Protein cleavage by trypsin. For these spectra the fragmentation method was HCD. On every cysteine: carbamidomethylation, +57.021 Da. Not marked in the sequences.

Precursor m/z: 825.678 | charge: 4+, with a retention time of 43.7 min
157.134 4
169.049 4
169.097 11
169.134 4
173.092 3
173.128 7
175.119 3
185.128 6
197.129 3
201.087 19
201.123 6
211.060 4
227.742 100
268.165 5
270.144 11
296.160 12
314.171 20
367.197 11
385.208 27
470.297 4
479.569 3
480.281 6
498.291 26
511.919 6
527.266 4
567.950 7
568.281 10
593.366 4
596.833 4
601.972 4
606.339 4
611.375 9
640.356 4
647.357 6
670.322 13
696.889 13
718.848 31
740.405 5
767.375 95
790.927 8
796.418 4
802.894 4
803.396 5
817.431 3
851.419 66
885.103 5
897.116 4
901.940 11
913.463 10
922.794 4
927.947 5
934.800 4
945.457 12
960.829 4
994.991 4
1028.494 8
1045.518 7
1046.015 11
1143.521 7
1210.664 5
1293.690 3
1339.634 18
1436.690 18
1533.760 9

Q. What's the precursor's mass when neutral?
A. 3298.683 Da, from (m/z − 1.00728) × 4.

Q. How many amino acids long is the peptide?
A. Length: 31 residues.

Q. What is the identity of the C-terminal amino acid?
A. It is arginine (R).

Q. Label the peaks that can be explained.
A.
mz,ion
175.119,y(1)
527.266,y(4)
640.356,y(5)
913.463,y(7)
1028.494,y(8)
1143.521,y(9)
1339.634,y(11)
670.322,y(11)++
1436.690,y(12)
718.848,y(12)++
479.569,y(12)+++
767.375,y(13)++
511.919,y(13)+++
802.894,y(14)++
851.419,y(15)++
567.950,y(15)+++
901.940,y(16)++
945.457,y(17)++
994.991,y(18)++
1045.518,y(19)++
897.116,y(25)+++
934.800,y(26)+++
201.087,b(2)
314.171,b(3)
385.208,b(4)
498.291,b(5)
611.375,b(6)
1210.664,b(12)
296.160,b(3)-H2O
367.197,b(4)-H2O
480.281,b(5)-H2O
593.366,b(6)-H2O
173.092,a(2)
470.297,a(5)
157.134,AL-CO internal
169.097,PA internal
169.134,PV-CO internal
173.128,TV-CO internal
185.128,AL internal
197.129,PV internal
201.123,TV internal
270.144,TPA internal
568.281,y(15)+++ M+1
803.396,y(14)++ M+1
1046.015,y(19)++ M+1

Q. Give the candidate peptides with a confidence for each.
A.
1) EALAIIGDINTVTVSTPAPPPVDDSWLQHSR (prob. 0.99)

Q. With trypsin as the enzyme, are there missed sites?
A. No missed cleavages.

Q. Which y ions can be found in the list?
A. y1, y4, y5, y7, y8, y9, y11, y12, y13, y14, y15, y16, y17, y18, y19, y25 and y26.

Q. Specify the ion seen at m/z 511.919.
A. It is y(13)+++ at m/z 511.919: the last 13 residues (PPPVDDSWLQHSR), charge 3+.

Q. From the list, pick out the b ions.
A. b2, b3, b4, b5, b6 and b12.